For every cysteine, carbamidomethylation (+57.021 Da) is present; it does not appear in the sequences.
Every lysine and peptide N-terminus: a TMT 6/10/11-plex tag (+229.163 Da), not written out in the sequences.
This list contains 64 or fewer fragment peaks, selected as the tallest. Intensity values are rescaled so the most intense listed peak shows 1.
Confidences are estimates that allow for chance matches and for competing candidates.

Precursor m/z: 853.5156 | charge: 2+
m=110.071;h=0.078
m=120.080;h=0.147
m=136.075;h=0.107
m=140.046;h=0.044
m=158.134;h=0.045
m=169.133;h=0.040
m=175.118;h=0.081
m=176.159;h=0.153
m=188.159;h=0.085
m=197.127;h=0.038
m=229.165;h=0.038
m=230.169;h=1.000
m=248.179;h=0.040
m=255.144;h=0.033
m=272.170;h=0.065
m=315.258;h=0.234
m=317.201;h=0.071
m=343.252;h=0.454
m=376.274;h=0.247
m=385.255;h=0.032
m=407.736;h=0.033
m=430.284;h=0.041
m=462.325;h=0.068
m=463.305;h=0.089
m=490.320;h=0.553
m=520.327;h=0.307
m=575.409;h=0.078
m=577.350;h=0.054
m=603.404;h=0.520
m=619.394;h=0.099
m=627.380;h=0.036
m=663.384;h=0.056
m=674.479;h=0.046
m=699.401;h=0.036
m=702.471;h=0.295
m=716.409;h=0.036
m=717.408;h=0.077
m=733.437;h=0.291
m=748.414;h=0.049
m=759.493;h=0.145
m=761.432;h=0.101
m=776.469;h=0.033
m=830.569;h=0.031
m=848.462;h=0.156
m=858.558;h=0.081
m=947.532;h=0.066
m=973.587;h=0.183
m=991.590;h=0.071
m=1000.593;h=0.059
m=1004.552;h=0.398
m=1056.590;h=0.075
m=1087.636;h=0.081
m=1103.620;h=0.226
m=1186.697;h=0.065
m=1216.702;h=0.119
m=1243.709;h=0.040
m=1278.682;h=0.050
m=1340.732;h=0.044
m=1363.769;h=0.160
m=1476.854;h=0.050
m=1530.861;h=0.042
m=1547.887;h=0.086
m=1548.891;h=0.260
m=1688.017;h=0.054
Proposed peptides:
1. LFLVGVDNVGSK, 99%
Error: -0.8 ppm; Explained intensity: 73%; Backbone bonds with an ion: 11 of 11; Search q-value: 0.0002
Peak identities:
120.080 immonium F
230.169 intact tag
315.258 a1
343.252 b1
376.274 y1
462.325 a2
463.305 y2
490.320 b2
520.327 y3
575.409 a3
603.404 b3
619.394 y4
674.479 a4
702.471 b4
716.409 y5-NH3
733.437 y5
759.493 b5
830.569 a6
848.462 y6
858.558 b6
947.532 y7
973.587 b7
1004.552 y8
1087.636 b8
1103.620 y9
1186.697 b9
1216.702 y10
1243.709 b10
1363.769 y11

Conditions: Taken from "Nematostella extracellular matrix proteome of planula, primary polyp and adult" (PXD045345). The sample was sourced from Nematostella vectensis. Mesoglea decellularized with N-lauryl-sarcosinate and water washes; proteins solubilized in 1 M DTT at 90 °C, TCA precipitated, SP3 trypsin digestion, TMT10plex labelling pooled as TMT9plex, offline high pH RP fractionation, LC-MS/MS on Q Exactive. Sample conditions: material: decellularized mesoglea (extracellular matrix). Digestion was done with trypsin. The instrument in this experiment was Q Exactive.